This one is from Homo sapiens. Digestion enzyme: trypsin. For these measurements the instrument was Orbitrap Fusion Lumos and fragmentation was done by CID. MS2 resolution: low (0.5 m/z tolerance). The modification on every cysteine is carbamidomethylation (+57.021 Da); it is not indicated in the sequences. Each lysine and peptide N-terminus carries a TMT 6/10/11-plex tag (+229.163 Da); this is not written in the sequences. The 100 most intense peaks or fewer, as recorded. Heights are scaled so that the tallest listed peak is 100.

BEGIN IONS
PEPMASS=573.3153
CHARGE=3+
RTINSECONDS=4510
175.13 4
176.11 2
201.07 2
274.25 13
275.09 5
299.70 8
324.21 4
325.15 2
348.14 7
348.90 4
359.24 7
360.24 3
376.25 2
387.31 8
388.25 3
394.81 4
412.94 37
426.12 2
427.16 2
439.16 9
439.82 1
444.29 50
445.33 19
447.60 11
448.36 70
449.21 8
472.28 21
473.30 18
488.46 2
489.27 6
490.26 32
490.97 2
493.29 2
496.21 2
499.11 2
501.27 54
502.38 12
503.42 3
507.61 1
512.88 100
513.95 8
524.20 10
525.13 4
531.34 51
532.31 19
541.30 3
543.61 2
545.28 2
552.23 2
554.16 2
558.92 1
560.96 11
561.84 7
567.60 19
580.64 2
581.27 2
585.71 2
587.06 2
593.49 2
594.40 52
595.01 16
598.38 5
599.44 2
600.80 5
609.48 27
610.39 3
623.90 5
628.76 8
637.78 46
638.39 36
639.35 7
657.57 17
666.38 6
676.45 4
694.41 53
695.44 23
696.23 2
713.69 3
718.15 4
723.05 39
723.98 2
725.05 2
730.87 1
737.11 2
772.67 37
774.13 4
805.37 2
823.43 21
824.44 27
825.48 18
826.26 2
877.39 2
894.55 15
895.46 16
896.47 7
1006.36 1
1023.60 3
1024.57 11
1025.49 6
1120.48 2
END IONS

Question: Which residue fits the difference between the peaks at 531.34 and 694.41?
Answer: The peaks are 163.07 apart, matching tyrosine (Y) with residue mass 163.06.

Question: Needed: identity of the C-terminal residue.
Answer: That is arginine (R).

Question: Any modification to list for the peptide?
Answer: No reportable modification.

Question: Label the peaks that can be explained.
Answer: 175.13 = y1 +R, 274.25 = y2 +V, 387.31 = y3 +L, 444.29 = y4 +G, 531.34 = y5 +S, 694.41 = y6 +Y, 823.43 = y7 +E, 894.55 = y8 +A, 447.60 = y8^2, 1023.60 = y9 +E, 1120.48 = y10 +P, 560.96 = y10^2, 609.48 = y11^2 +P, 501.27 = b3 +VTA, 598.38 = b4 +P, 824.44 = b6 +PE, 895.46 = b7 +A, 448.36 = b7^2, 1024.57 = b8 +E, 512.88 = b8^2, 594.40 = b9^2 +Y, 637.78 = b10^2 +S, 666.38 = b11^2 +G, 723.05 = b12^2 +L, 772.67 = b13^2 +V, 676.45 = y6-H2O, 805.37 = y7-H2O, 657.57 = b11-H2O^2, 567.60 = precursor-H2O^3, 388.25 = y3 13C, 445.33 = y4 13C, 502.38 = b3 13C, 532.31 = y5 13C, 599.44 = b4 13C, 825.48 = b6 13C, 896.47 = b7 13C, 1025.49 = b8 13C

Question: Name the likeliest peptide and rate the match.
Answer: VTAPPEAEYSGLVR
Chance of being right: 0.99

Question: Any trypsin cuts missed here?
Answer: Missed sites: 0.

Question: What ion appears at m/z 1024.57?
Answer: For m/z 1024.57, the assignment is b8: the first 8 residues (VTAPPEAE), charge 1+.